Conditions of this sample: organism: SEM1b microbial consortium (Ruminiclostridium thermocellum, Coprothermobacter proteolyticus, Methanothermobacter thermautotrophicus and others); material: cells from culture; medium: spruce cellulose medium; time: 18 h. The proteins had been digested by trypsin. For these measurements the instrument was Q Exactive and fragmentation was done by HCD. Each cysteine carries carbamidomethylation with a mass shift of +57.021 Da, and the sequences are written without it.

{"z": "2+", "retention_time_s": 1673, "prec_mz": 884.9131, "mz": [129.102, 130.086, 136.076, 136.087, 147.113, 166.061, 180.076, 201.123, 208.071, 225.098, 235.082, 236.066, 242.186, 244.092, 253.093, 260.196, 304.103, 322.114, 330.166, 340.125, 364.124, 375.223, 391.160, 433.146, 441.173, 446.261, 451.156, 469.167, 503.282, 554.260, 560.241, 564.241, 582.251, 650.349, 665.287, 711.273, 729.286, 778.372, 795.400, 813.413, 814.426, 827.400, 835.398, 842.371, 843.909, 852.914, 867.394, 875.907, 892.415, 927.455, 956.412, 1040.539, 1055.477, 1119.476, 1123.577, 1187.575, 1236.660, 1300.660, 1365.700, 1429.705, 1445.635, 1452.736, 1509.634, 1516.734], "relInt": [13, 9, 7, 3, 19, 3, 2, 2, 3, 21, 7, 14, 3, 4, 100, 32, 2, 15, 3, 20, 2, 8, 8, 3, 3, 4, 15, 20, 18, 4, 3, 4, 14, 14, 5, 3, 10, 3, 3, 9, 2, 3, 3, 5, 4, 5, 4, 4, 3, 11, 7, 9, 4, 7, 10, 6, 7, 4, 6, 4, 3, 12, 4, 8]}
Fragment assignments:
147.11  y1
260.20  y2
375.22  y3
446.26  y4
503.28  y5
650.35  y6
813.41  y7
927.46  y8
1040.54  y9
1187.58  y10
1300.66  y11
1429.71  y12
1516.73  y13
827.40  y14++
253.09  b2
340.13  b3
469.17  b4
582.25  b5
729.29  b6
842.37  b7
956.41  b8
1119.48  b9
560.24  b9++
1509.63  b13
129.10  y1-H2O
130.09  y1-NH3
242.19  y2-H2O
795.40  y7-H2O
1123.58  y10-CH4SO
1236.66  y11-CH4SO
1365.70  y12-CH4SO
1452.74  y13-CH4SO
235.08  b2-H2O
322.11  b3-H2O
451.16  b4-H2O
564.24  b5-H2O
665.29  b6-CH4SO
711.27  b6-H2O
778.37  b7-CH4SO
892.42  b8-CH4SO
1055.48  b9-CH4SO
1445.64  b13-CH4SO
225.10  a2
441.17  a4
554.26  a5
852.91  p-CH4SO++
875.91  p-H2O++
244.09  int. GAD
330.17  int. SEL
391.16  int. FGAD
136.08  imm Y
Ranking:
#1 DHSELM[+15.9949]LNYFGADIK | confident, 99%
Elemental formula: C78H117N19O26S; Explained intensity: 92%; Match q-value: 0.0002; From protein: 3-phosphoshikimate 1-carboxyvinyltransferase (aroA, A3DGD9); Protein positions: 192-206; Observed mass: 1767.812 Da; Order not fixed by the main ion series: none